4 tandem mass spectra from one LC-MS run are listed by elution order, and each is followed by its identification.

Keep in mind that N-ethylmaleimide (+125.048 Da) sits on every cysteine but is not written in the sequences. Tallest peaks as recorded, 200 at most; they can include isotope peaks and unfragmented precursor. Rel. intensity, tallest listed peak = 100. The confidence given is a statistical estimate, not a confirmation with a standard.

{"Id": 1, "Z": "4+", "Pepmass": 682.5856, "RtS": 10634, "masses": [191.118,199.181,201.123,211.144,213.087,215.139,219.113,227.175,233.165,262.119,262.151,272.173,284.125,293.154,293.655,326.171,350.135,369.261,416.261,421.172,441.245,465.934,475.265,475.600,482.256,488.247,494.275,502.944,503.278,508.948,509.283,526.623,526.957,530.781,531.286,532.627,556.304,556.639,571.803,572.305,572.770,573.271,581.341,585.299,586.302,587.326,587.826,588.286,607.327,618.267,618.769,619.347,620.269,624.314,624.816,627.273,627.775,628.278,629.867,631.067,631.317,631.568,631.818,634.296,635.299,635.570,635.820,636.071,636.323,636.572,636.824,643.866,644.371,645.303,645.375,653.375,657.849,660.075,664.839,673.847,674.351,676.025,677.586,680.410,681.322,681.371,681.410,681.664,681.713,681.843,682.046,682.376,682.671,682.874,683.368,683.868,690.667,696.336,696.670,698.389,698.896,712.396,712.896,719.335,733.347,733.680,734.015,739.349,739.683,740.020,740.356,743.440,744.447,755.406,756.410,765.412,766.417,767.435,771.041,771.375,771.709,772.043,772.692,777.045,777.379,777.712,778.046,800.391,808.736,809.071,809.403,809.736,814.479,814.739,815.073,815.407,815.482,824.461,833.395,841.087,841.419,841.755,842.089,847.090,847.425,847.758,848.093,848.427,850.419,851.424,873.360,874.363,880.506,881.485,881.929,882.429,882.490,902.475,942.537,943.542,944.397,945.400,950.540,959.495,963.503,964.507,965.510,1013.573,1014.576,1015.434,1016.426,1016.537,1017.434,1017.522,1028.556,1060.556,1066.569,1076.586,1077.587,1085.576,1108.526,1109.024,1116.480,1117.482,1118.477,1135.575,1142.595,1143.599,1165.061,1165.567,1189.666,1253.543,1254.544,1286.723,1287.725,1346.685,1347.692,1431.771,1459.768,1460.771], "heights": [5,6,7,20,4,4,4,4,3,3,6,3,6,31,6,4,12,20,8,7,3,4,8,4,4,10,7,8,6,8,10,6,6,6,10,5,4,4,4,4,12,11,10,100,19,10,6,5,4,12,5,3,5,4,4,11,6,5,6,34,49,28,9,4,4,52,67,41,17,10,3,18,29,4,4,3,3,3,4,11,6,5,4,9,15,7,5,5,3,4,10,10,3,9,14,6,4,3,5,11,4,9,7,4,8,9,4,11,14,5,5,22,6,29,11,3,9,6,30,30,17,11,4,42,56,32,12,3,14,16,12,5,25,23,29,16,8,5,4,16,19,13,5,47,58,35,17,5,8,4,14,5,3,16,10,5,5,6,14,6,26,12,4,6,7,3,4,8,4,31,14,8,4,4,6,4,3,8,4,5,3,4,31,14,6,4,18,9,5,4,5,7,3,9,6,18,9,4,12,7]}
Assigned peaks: [(645.303, "y4"), (873.360, "y5 +C"), (944.397, "y6 +A"), (1015.434, "y7 +A"), (1116.480, "y8 +T"), (1253.543, "y9 +H"), (627.273, "y9²⁺"), (833.395, "y13²⁺"), (696.336, "y16³⁺ +QHR"), (1108.526, "y17²⁺ +E"), (739.349, "y17³⁺"), (1165.061, "y18²⁺ +L"), (777.045, "y18³⁺"), (814.739, "y19³⁺ +L"), (847.090, "y20³⁺ +P"), (635.570, "y20⁴⁺"), (284.125, "b3 +ADP"), (1060.556, "b9"), (530.781, "b9²⁺"), (618.267, "y9-H2O²⁺"), (677.586, "precursor-H2O⁴⁺"), (326.171, "internal DPL"), (531.286, "b9²⁺+i"), (618.769, "y9-H2O²⁺+i"), (627.775, "y9²⁺+i"), (628.278, "y9²⁺+2i"), (635.820, "y20⁴⁺+i"), (636.071, "y20⁴⁺+2i"), (636.323, "y20⁴⁺+3i"), (696.670, "y16³⁺+i"), (739.683, "y17³⁺+i"), (740.020, "y17³⁺+2i"), (740.356, "y17³⁺+3i"), (777.379, "y18³⁺+i"), (777.712, "y18³⁺+2i"), (778.046, "y18³⁺+3i"), (815.073, "y19³⁺+i"), (815.407, "y19³⁺+2i"), (847.425, "y20³⁺+i"), (847.758, "y20³⁺+2i"), (848.093, "y20³⁺+3i"), (874.363, "y5+i"), (945.400, "y6+i"), (1109.024, "y17²⁺+i"), (1117.482, "y8+i"), (1118.477, "y8+2i"), (1165.567, "y18²⁺+i"), (1254.544, "y9+i")]
Candidate: ADPLLEQHRADLLHTAACCLER as its M+2 isotope (99%)
Share of listed intensity explained: 37%
Measured neutral mass: 2726.313 Da (M+2 peak)

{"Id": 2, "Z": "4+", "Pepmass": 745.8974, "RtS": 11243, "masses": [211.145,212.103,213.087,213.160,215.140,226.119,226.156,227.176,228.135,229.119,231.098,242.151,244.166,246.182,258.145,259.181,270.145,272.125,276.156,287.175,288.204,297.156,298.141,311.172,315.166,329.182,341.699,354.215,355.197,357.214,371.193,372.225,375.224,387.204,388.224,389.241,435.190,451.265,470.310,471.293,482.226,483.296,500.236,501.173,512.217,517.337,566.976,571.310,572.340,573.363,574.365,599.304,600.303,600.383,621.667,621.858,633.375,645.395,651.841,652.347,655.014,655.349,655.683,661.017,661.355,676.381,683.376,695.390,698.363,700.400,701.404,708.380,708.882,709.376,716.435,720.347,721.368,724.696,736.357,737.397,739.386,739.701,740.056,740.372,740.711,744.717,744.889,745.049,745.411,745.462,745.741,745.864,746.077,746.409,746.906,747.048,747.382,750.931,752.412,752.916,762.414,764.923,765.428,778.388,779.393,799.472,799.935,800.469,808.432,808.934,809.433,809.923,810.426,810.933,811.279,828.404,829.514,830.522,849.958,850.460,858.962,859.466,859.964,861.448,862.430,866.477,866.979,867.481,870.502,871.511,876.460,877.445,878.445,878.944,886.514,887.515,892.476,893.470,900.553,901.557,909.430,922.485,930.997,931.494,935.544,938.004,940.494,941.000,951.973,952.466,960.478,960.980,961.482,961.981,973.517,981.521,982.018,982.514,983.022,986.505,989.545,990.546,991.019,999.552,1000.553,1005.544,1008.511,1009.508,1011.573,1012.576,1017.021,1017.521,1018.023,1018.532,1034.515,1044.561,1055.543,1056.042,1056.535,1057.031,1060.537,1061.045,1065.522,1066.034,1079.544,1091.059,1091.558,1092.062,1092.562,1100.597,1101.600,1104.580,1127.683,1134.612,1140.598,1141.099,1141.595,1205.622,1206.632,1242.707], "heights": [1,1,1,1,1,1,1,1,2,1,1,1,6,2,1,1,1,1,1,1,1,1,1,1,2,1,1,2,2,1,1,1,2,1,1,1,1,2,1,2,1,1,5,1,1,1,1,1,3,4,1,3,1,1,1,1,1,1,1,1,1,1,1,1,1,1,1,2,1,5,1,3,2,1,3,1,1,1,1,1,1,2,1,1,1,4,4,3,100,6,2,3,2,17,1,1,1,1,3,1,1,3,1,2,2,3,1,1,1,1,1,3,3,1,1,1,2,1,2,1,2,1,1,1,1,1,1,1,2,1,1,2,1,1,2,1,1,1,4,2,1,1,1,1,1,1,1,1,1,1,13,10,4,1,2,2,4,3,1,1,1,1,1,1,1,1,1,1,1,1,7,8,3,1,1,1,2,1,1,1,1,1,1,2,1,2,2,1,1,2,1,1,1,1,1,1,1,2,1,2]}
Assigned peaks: [(244.166, "y2 +PK"), (372.225, "y3 +Q"), (471.293, "y4 +V"), (572.340, "y5 +T"), (700.400, "y6 +Q"), (799.472, "y7 +V"), (870.502, "y8 +A"), (999.552, "y9 +E"), (1100.597, "y10 +T"), (740.056, "y20³⁺"), (470.310, "b4"), (633.375, "b5 +Y"), (762.414, "b6 +E"), (877.445, "b7 +D"), (1005.544, "b8 +K"), (651.841, "b11²⁺ +PAE"), (708.380, "b12²⁺ +I"), (764.923, "b13²⁺ +I"), (808.432, "b14²⁺ +S"), (858.962, "b15²⁺ +T"), (940.494, "b16²⁺ +Y"), (991.019, "b17²⁺ +T"), (661.017, "b17³⁺"), (1055.543, "b18²⁺ +E"), (1091.059, "b19²⁺ +A"), (1140.598, "b20²⁺ +V"), (226.156, "y2-H2O"), (354.215, "y3-H2O"), (355.197, "y3-NH3"), (683.376, "y6-NH3"), (341.699, "y6-H2O²⁺"), (930.997, "y17-NH3²⁺"), (799.935, "b14-NH3²⁺"), (849.958, "b15-H2O²⁺"), (931.494, "b16-H2O²⁺"), (982.018, "b17-H2O²⁺"), (298.141, "internal PAE"), (311.172, "internal VQT-H2O"), (329.182, "internal VQT"), (652.347, "b11²⁺+i"), (661.355, "b17³⁺+i"), (701.404, "y6+i"), (708.882, "b12²⁺+i"), (765.428, "b13²⁺+i"), (800.469, "y7+i"), (808.934, "b14²⁺+i"), (809.433, "b14²⁺+2i"), (850.460, "b15-H2O²⁺+i"), (859.466, "b15²⁺+i"), (859.964, "b15²⁺+2i"), (871.511, "y8+i"), (878.445, "b7+i"), (941.000, "b16²⁺+i"), (982.514, "b17-H2O²⁺+i"), (983.022, "b17-H2O²⁺+2i"), (1000.553, "y9+i"), (1056.042, "b18²⁺+i"), (1056.535, "b18²⁺+2i"), (1057.031, "b18²⁺+3i"), (1091.558, "b19²⁺+i"), (1092.062, "b19²⁺+2i"), (1092.562, "b19²⁺+3i"), (1101.600, "y10+i"), (1141.099, "b20²⁺+i"), (1141.595, "b20²⁺+2i")]
Candidate: RVTLYEDKPAEIISTYTEAVQTVQPK as its M+1 isotope (99%)
Share of listed intensity explained: 22%
Measured neutral mass: 2979.560 Da (M+1 peak)

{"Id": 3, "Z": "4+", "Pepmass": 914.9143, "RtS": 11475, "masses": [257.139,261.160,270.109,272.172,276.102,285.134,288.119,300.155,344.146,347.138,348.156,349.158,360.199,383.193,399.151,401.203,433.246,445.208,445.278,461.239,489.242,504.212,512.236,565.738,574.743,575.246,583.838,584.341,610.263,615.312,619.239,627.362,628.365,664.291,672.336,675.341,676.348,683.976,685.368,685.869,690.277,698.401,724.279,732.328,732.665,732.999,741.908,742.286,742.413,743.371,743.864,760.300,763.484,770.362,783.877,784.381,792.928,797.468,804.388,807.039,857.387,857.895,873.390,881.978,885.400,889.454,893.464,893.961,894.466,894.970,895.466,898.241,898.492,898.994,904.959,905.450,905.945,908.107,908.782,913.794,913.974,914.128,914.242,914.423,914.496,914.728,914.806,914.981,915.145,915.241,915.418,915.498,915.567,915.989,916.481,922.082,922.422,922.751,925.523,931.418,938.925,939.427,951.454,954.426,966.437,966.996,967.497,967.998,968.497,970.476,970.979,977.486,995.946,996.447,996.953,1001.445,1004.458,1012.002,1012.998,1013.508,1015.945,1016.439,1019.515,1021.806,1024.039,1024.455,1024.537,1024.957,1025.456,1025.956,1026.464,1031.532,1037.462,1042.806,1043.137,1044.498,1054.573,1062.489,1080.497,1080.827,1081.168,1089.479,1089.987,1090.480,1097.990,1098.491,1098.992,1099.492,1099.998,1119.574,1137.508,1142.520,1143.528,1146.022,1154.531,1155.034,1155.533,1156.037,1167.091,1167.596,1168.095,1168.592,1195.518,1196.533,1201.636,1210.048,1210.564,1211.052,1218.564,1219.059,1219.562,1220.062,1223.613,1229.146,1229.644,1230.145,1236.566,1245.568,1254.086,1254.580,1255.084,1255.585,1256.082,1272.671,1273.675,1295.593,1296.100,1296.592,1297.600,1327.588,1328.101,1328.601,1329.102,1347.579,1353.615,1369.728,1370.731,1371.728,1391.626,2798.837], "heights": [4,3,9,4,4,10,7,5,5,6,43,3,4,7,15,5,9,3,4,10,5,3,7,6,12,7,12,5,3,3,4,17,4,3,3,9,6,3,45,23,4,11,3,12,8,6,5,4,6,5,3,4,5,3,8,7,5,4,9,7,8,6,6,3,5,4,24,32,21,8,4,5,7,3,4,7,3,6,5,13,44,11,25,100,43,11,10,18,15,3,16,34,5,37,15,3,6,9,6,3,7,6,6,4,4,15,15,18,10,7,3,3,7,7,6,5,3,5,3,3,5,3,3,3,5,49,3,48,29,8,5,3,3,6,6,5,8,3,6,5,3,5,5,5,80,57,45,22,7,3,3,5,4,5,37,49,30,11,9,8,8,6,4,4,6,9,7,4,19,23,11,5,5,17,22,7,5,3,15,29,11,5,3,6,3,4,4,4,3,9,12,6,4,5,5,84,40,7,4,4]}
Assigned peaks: [(743.371, "y11²⁺"), (857.387, "y12²⁺ +C"), (938.925, "y13²⁺ +Y"), (995.946, "y14²⁺ +N"), (1024.455, "y15²⁺ +G"), (1097.990, "y16²⁺ +F"), (732.328, "y16³⁺"), (1154.531, "y17²⁺ +I"), (1218.564, "y18²⁺ +Q"), (1254.086, "y19²⁺ +A"), (1327.588, "y20²⁺ +M(+15.99)"), (885.400, "y20³⁺"), (1391.626, "y21²⁺ +Q"), (288.119, "b3 +ETG"), (760.300, "b7"), (873.390, "b8 +L"), (1001.445, "b9 +Q"), (1347.579, "b12 +M(+15.99)AQ"), (1015.945, "y15-NH3²⁺"), (1089.479, "y16-NH3²⁺"), (1146.022, "y17-NH3²⁺"), (1210.048, "y18-NH3²⁺"), (1245.568, "y19-NH3²⁺"), (1295.593, "y20-CH4SO²⁺"), (270.109, "b3-H2O"), (399.151, "b4-H2O"), (512.236, "b5-H2O"), (742.286, "b7-H2O"), (300.155, "internal GEL"), (344.146, "internal LDD"), (347.138, "internal QM(+15.99)A"), (401.203, "internal TGEL"), (504.212, "internal DLQM(+15.99)"), (732.665, "y16³⁺+i"), (732.999, "y16³⁺+2i"), (857.895, "y12²⁺+i"), (939.427, "y13²⁺+i"), (996.447, "y14²⁺+i"), (996.953, "y14²⁺+2i"), (1016.439, "y15-NH3²⁺+i"), (1024.957, "y15²⁺+i"), (1025.456, "y15²⁺+2i"), (1025.956, "y15²⁺+3i"), (1089.987, "y16-NH3²⁺+i"), (1090.480, "y16-NH3²⁺+2i"), (1098.491, "y16²⁺+i"), (1098.992, "y16²⁺+2i"), (1099.492, "y16²⁺+3i"), (1155.034, "y17²⁺+i"), (1155.533, "y17²⁺+2i"), (1156.037, "y17²⁺+3i"), (1219.059, "y18²⁺+i"), (1219.562, "y18²⁺+2i"), (1220.062, "y18²⁺+3i"), (1254.580, "y19²⁺+i"), (1255.084, "y19²⁺+2i"), (1255.585, "y19²⁺+3i"), (1296.100, "y20-CH4SO²⁺+i"), (1296.592, "y20-CH4SO²⁺+2i"), (1328.101, "y20²⁺+i"), (1328.601, "y20²⁺+2i"), (1329.102, "y20²⁺+3i")]
Candidate: ETGELDDLQM(+15.99)AQIFGNYCQEHNEELFQRR as its M+2 isotope (90%)
Share of listed intensity explained: 38%
Measured neutral mass: 3655.628 Da (M+2 peak)

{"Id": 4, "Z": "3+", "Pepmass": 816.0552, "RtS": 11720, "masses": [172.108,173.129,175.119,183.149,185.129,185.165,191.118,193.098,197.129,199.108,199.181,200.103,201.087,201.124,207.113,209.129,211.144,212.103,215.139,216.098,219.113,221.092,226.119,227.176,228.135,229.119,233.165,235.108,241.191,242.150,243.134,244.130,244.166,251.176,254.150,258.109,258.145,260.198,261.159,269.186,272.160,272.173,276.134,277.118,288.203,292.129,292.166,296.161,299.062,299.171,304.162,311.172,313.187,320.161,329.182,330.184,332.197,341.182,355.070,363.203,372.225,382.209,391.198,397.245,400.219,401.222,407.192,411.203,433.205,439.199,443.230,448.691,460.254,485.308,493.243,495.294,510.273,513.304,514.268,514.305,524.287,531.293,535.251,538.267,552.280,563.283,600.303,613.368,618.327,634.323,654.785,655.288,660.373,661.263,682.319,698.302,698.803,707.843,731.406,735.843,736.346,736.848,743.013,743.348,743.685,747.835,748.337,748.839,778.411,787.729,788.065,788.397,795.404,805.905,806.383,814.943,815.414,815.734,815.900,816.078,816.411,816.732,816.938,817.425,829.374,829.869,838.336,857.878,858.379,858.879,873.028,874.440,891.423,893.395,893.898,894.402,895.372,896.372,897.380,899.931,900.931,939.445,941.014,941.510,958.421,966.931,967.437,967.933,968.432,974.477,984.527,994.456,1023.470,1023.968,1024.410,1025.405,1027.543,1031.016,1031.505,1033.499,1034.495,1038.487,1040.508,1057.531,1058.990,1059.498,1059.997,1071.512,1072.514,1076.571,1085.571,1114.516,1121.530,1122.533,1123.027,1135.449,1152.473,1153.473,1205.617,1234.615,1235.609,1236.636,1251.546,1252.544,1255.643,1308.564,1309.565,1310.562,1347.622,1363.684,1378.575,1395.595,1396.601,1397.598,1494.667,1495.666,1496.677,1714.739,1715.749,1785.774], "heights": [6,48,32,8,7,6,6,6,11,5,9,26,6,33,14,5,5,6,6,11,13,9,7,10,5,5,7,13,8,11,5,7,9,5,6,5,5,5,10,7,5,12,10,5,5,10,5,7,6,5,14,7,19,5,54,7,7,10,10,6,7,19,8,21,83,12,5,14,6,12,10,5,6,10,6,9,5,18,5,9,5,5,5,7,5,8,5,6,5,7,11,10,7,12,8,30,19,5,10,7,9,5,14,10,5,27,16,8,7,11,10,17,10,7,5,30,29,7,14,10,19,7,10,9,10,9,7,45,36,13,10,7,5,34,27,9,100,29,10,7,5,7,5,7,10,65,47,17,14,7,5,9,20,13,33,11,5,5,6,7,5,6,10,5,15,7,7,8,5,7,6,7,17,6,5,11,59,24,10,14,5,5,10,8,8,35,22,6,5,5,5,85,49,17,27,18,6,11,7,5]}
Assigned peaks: [(175.119, "y1 +R"), (304.162, "y2 +E"), (433.205, "y3 +E"), (661.263, "y4 +C"), (895.372, "y6 +PH"), (1024.410, "y7 +E"), (1152.473, "y8 +Q"), (1251.546, "y9 +V"), (1308.564, "y10 +G"), (654.785, "y10²⁺"), (1395.595, "y11 +S"), (698.302, "y11²⁺"), (1494.667, "y12 +V"), (747.835, "y12²⁺"), (829.374, "y13²⁺ +Y"), (1714.739, "y14 +G"), (857.878, "y14²⁺"), (1785.774, "y15 +A"), (893.395, "y15²⁺"), (966.931, "y16²⁺ +F"), (1023.470, "y17²⁺ +I"), (1058.990, "y18²⁺ +A"), (201.124, "b2 +SL"), (329.182, "b3 +Q"), (400.219, "b4 +A"), (513.304, "b5 +I"), (660.373, "b6 +F"), (731.406, "b7 +A"), (1071.512, "b19²⁺"), (1135.449, "y8-NH3"), (1378.575, "y11-NH3"), (958.421, "y16-NH3²⁺"), (1114.516, "y19-NH3²⁺"), (311.172, "b3-H2O"), (382.209, "b4-H2O"), (495.294, "b5-H2O"), (173.129, "a2"), (372.225, "a4"), (485.308, "a5"), (172.108, "internal QA-CO"), (185.129, "internal AI"), (191.118, "internal FA-CO"), (193.098, "internal GY-CO"), (200.103, "internal QA"), (219.113, "internal FA"), (221.092, "internal GY"), (226.119, "internal VSG-H2O"), (228.135, "internal VQ"), (233.165, "internal IF-CO"), (242.150, "internal LQ"), (244.130, "internal VSG"), (258.109, "internal QE"), (261.159, "internal IF"), (276.134, "internal FAG"), (292.129, "internal AGY"), (313.187, "internal LQA"), (320.161, "internal GYV"), (332.197, "internal AIF"), (391.198, "internal AGYV"), (407.192, "internal GYVS"), (439.199, "internal FAGY"), (460.254, "internal QAIF"), (330.184, "b3+i"), (401.222, "b4+i"), (514.305, "b5+i"), (655.288, "y10²⁺+i"), (698.803, "y11²⁺+i"), (748.337, "y12²⁺+i"), (748.839, "y12²⁺+2i"), (829.869, "y13²⁺+i"), (858.379, "y14²⁺+i"), (858.879, "y14²⁺+2i"), (893.898, "y15²⁺+i"), (894.402, "y15²⁺+2i"), (896.372, "y6+i"), (897.380, "y6+2i"), (967.437, "y16²⁺+i"), (967.933, "y16²⁺+2i"), (968.432, "y16²⁺+3i"), (1023.968, "y17²⁺+i"), (1025.405, "y7+i"), (1059.498, "y18²⁺+i"), (1059.997, "y18²⁺+2i"), (1153.473, "y8+i"), (1252.544, "y9+i"), (1309.565, "y10+i"), (1310.562, "y10+2i"), (1396.601, "y11+i"), (1397.598, "y11+2i"), (1495.666, "y12+i"), (1496.677, "y12+2i"), (1715.749, "y14+i")]
Candidate: SLQAIFAGYVSGVQEPHCEER as its M+1 isotope (99%)
Share of listed intensity explained: 67%
Measured neutral mass: 2445.144 Da (M+1 peak)

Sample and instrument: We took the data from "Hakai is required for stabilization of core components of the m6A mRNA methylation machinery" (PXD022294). The biological material was derived from Drosophila melanogaster. Experimental condition: strain: S2R+; material: cells; genotype: control knockdown (lacZ dsRNA). Protease used: trypsin. The measurements used Q Exactive Plus as the mass spectrometer and HCD for fragmentation.